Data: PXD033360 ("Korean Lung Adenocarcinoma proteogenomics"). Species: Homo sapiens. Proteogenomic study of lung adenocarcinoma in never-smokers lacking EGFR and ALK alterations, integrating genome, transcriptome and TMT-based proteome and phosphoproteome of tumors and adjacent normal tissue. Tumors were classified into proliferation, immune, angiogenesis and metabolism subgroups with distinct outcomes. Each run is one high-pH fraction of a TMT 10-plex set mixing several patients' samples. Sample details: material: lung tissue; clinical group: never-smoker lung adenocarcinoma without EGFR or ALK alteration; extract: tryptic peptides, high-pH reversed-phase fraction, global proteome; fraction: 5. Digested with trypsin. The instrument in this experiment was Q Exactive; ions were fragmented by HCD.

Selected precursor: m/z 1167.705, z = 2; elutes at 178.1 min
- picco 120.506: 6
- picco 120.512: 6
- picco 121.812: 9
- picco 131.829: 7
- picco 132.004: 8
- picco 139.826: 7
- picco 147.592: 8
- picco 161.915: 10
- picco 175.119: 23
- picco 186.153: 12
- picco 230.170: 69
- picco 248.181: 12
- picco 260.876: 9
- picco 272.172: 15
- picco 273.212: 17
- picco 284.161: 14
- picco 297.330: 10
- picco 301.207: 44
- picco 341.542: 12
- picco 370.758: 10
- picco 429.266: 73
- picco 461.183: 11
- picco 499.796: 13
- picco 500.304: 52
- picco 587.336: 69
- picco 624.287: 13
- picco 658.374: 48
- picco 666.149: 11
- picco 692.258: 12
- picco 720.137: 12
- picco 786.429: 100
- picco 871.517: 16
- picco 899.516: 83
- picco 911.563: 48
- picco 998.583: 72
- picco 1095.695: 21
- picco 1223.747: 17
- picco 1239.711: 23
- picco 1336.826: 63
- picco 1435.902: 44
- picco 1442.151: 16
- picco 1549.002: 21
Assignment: [TMT6plex]-AQASAQLVIQALPSVLINIR [99%]
Modifications: a TMT 6/10/11-plex tag on the N-terminus
Chemical formula: C102[13C]4H185N28[15N]O29
Monoisotopic mass: 2333.3998 Da
Explained intensity: 76%
Backbone bonds with an ion: 12 of 19
From protein: Basement membrane-specific heparan sulfate proteoglycan core protein (HSPG2, P98160)
Peak annotations: 786.429 = b(6) | 899.516 = b(7) | 429.266 = b(2) | 998.583 = b(8) | 230.170 = whole tag | 587.336 = b(4) | 1336.826 = y(12) | 500.304 = b(3) | 658.374 = b(5) | 911.563 = y(8) | 1435.902 = y(13) | 301.207 = b(1) | 175.119 = y(1) | 1095.695 = y(10) | 1223.747 = y(11) | 273.212 = a(1) | 871.517 = a(7) | 284.161 = internal PSV